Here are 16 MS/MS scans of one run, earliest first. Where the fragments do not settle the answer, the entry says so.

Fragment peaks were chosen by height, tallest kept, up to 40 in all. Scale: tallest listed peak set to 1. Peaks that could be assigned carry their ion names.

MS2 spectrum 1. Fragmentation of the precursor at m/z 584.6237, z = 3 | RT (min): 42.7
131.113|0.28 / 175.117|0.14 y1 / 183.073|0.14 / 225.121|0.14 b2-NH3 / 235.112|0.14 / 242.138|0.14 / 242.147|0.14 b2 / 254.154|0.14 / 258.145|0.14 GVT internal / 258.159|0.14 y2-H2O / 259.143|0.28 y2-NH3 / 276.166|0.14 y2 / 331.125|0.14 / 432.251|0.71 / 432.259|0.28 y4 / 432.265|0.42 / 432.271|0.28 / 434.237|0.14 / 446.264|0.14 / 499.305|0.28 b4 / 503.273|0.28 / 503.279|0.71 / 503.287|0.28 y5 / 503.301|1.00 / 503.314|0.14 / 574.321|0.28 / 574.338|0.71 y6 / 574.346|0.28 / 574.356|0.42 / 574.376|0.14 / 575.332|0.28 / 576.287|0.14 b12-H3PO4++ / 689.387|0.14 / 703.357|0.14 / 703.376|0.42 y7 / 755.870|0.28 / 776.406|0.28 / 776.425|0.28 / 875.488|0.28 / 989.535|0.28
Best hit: LQTRPSAS(ph)GAEAAGVTR, probability 65% or LQTRPS(ph)ASGAEAAGVTR, probability 30%
The doubt is over which residue is modified.

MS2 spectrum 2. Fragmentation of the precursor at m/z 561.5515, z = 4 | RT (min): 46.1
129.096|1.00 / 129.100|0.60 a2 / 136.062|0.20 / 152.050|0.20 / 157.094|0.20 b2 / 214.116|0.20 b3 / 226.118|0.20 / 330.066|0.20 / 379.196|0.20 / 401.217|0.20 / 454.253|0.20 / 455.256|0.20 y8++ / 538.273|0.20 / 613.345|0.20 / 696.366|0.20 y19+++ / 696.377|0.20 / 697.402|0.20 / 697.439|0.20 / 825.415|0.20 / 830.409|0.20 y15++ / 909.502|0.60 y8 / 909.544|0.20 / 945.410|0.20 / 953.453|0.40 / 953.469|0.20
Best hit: GVGELKPGENQPQPDPEKVPK, probability 60%

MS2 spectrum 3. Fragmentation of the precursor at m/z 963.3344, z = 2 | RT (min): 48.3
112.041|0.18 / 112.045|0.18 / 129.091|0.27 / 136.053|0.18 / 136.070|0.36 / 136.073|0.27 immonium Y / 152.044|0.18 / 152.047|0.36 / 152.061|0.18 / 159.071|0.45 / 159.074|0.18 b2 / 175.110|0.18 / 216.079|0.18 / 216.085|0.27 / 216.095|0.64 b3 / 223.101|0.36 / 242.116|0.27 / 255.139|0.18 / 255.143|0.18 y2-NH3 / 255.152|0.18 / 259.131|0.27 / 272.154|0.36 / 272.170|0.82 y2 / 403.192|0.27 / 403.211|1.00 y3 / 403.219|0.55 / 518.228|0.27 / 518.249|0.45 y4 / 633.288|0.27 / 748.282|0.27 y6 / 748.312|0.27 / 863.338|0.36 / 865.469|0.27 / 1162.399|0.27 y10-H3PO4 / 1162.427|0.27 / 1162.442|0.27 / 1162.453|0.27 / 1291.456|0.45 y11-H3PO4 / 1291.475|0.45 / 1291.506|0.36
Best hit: SAGASYES(ph)DDDDDDMPR, probability 85% or SAGASY(ph)ESDDDDDDMPR, probability 5% or SAGAS(ph)YESDDDDDDMPR, probability 5%
The doubt is over which residue is modified.
Mods: phosphorylation on S8 | Theoretical neutral mass: 1924.6306 Da | Explained intensity: 35%

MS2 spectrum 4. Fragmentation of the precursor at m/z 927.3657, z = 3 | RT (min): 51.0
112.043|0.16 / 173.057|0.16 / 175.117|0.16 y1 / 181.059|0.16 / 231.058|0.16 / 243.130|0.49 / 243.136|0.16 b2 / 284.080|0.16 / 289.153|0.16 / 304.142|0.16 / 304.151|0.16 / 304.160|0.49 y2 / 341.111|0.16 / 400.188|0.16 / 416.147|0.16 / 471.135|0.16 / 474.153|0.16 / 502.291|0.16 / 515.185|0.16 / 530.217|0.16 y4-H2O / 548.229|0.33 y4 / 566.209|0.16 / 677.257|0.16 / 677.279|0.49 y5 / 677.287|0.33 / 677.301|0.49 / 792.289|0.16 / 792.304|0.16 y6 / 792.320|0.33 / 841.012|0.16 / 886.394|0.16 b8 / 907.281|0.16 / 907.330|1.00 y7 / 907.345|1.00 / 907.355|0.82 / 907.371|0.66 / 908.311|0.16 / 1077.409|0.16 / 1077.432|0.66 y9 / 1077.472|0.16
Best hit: EIVGDQDEDDGGEDGGDGIDDEEDER, probability 90%
Mods: none | Theoretical neutral mass: 2779.0336 Da | Explained intensity: 32%

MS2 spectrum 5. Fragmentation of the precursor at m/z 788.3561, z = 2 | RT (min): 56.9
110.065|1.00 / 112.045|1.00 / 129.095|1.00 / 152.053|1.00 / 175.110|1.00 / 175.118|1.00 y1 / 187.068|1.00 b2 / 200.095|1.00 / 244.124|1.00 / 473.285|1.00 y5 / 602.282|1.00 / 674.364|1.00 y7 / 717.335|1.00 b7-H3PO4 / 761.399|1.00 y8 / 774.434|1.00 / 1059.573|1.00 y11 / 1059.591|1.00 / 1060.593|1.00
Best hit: DAS(ph)YGQLSNSGLGAR, probability 60% or DASY(ph)GQLSNSGLGAR, probability 25%
The doubt is over which residue is modified.

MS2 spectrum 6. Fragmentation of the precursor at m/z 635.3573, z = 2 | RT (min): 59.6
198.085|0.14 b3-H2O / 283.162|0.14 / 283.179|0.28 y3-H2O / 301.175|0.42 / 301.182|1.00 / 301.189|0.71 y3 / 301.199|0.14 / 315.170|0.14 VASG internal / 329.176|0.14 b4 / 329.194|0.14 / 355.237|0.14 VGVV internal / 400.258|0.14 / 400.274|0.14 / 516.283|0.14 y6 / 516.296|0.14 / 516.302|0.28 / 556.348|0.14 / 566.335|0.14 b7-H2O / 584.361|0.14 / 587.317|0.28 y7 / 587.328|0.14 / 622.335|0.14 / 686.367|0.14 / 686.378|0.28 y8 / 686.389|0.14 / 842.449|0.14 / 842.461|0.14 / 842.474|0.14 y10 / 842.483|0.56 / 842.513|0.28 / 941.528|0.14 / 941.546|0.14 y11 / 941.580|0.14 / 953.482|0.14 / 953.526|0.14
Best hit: GTGLVGVVASGAPGK, probability 90%
Mods: none | Theoretical neutral mass: 1268.7089 Da | Explained intensity: 34%

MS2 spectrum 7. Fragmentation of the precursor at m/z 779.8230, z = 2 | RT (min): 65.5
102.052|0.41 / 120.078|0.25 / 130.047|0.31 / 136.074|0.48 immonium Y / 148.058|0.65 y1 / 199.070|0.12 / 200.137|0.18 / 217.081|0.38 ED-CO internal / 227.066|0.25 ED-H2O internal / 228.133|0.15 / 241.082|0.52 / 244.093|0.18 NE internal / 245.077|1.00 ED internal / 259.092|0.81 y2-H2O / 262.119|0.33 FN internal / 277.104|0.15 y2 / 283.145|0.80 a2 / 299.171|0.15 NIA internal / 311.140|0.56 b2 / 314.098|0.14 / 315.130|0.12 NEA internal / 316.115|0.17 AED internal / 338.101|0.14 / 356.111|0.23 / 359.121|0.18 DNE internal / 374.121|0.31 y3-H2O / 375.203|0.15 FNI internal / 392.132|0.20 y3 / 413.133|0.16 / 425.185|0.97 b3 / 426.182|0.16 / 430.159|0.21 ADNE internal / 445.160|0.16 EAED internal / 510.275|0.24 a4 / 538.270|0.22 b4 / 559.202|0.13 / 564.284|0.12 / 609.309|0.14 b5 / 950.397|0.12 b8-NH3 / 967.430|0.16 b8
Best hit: YFNIADNEAEDEE, probability 99%
Mods: none | Theoretical neutral mass: 1557.6107 Da | Explained intensity: 75%

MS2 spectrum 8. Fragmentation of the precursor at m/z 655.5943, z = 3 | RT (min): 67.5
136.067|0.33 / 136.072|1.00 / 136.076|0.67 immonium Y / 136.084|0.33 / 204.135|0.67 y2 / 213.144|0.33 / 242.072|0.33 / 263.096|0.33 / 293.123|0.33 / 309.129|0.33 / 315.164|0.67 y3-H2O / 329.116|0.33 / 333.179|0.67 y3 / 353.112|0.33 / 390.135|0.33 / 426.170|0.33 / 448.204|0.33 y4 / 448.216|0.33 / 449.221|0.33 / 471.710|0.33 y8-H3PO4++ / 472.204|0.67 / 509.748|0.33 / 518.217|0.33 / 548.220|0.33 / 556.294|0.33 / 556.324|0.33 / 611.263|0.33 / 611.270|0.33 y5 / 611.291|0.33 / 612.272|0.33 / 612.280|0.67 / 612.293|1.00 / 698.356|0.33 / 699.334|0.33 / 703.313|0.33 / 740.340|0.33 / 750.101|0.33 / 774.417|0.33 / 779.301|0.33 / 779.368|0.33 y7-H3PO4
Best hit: LT(ph)GDSELEYS(ph)VYDEGK, probability 40% or LTGDS(ph)ELEYS(ph)VYDEGK, probability 35% or LTGDSELEY(ph)S(ph)VYDEGK, probability 10%
The doubt is over which residue is modified.

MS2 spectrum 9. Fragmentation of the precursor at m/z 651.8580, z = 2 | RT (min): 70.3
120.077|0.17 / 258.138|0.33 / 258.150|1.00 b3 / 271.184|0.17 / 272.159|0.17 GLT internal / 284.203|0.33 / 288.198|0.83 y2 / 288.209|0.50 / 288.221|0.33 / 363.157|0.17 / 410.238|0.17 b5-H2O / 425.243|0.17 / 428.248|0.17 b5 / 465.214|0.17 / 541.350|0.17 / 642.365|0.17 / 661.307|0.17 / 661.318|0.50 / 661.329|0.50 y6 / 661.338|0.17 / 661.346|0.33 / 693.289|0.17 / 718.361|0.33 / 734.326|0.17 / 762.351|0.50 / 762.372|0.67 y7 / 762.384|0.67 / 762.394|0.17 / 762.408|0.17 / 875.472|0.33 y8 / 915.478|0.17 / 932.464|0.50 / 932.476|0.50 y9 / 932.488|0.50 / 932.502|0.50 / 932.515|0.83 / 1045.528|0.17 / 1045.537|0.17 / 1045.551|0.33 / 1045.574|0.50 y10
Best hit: SGLLGLTGSNDLR, probability 99%
Mods: none | Theoretical neutral mass: 1301.6939 Da | Explained intensity: 35%

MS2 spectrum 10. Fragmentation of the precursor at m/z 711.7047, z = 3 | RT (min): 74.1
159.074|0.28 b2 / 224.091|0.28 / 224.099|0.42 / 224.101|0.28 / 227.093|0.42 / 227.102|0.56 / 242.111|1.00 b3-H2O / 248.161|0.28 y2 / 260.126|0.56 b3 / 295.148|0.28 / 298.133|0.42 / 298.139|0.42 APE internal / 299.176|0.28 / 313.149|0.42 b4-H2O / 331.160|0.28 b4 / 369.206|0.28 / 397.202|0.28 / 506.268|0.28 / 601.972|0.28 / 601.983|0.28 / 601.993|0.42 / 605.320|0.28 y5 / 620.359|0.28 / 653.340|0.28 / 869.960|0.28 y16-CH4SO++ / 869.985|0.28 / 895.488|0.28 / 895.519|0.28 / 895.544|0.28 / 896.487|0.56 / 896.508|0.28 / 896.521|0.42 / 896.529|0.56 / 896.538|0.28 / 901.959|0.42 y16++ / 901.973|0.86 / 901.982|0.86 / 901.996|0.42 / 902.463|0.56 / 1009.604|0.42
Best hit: ASTAPEAVQAM(ox)LDKVDELTK, probability 90%
Mods: oxidation on M11 | Theoretical neutral mass: 2132.0671 Da | Explained intensity: 27%

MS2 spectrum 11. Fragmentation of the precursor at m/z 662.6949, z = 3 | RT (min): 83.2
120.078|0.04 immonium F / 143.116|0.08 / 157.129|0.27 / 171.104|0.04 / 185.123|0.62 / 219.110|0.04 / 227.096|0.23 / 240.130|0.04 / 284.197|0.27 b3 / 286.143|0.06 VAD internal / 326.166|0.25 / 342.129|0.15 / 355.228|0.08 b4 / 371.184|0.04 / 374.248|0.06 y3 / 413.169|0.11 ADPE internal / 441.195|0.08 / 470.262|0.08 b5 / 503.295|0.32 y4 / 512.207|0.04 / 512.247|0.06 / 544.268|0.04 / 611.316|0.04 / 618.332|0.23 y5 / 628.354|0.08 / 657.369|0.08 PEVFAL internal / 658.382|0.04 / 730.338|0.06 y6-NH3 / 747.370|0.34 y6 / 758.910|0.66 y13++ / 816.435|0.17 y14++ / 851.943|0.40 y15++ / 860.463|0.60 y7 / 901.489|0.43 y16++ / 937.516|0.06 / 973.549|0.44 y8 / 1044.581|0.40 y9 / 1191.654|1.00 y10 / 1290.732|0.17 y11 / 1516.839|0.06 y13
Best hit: LAVADPEVFALIEDEKAR, probability 99%
Mods: none | Theoretical neutral mass: 1985.0470 Da | Explained intensity: 73%

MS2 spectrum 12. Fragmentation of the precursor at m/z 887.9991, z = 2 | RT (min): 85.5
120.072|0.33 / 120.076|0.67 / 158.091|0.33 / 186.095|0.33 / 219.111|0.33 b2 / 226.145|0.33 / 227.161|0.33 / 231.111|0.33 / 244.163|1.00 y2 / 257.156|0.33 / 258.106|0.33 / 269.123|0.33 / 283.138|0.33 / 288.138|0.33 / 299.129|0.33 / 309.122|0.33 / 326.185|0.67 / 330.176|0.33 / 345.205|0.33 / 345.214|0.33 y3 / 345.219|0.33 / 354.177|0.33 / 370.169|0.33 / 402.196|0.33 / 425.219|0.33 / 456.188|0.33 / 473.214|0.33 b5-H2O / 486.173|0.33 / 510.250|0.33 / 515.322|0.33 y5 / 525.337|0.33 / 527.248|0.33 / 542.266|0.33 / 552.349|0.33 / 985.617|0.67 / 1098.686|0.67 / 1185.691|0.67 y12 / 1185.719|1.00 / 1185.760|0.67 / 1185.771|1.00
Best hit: FANGTVSIANTLAGLTPK, probability 90%
Mods: none | Theoretical neutral mass: 1773.9625 Da | Explained intensity: 17%

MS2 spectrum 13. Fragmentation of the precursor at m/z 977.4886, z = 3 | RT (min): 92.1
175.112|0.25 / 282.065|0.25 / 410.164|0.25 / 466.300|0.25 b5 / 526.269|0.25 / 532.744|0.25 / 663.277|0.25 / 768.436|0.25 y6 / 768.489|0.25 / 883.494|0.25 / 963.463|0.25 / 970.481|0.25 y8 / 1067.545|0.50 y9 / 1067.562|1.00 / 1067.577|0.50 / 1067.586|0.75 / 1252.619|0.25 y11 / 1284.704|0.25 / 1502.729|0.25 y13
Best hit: LVGPVGDESQFEGISYNAPSDSFFVLR, probability 60%

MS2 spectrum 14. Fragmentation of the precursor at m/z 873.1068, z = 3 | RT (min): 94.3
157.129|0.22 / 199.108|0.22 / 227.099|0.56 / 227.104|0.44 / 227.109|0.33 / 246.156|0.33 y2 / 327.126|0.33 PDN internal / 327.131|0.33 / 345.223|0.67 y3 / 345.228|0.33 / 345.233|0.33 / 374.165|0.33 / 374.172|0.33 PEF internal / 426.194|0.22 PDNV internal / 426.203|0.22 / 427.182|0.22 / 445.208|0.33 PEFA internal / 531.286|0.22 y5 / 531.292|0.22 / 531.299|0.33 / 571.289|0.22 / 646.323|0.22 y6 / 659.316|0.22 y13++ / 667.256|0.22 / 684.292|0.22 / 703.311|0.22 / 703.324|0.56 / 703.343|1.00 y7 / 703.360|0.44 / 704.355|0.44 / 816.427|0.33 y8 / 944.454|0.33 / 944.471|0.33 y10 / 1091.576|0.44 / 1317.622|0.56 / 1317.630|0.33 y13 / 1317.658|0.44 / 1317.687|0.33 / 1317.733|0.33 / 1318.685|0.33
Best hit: AIPDNVEEVFSVPEFAGLGDADVAR, probability 90%
Mods: none | Theoretical neutral mass: 2616.2708 Da | Explained intensity: 35%

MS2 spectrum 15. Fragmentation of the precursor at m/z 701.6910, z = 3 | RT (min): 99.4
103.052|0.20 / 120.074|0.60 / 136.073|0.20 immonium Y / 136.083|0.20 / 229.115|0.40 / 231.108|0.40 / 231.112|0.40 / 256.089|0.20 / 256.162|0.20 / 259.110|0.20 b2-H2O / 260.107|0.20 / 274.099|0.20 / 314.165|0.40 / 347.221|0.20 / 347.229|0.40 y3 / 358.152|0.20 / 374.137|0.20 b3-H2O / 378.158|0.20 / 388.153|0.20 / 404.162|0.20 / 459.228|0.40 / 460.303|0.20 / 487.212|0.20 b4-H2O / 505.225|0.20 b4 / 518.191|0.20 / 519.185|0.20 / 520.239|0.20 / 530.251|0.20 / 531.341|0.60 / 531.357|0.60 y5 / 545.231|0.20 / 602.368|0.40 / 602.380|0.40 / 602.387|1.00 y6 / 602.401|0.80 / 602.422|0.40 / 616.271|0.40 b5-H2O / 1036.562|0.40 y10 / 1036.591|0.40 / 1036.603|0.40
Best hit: EFDLEAFNTGDYVAAILSK, probability 90%
Mods: none | Theoretical neutral mass: 2102.0208 Da | Explained intensity: 29%

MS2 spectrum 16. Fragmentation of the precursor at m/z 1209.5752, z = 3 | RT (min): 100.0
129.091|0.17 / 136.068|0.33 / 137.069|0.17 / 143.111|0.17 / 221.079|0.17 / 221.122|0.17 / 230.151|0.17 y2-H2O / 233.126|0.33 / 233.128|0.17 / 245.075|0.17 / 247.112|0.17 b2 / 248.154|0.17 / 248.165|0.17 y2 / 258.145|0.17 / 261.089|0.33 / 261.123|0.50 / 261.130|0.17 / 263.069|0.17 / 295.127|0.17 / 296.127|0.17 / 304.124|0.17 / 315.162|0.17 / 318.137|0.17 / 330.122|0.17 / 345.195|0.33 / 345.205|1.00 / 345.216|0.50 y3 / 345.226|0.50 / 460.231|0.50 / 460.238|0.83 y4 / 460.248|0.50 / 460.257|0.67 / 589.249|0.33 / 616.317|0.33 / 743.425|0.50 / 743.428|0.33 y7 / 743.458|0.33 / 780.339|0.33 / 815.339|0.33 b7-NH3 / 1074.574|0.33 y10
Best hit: VM(ox)DNIDQPYYGYNAATDTFEDLMEAGIIDPTK, probability 55%

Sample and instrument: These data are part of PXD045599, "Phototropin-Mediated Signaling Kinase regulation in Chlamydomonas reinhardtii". Origin (species): Chlamydomonas reinhardtii. Proteins were subjected to digestion with trypsin. For these measurements the instrument was TripleTOF 5600.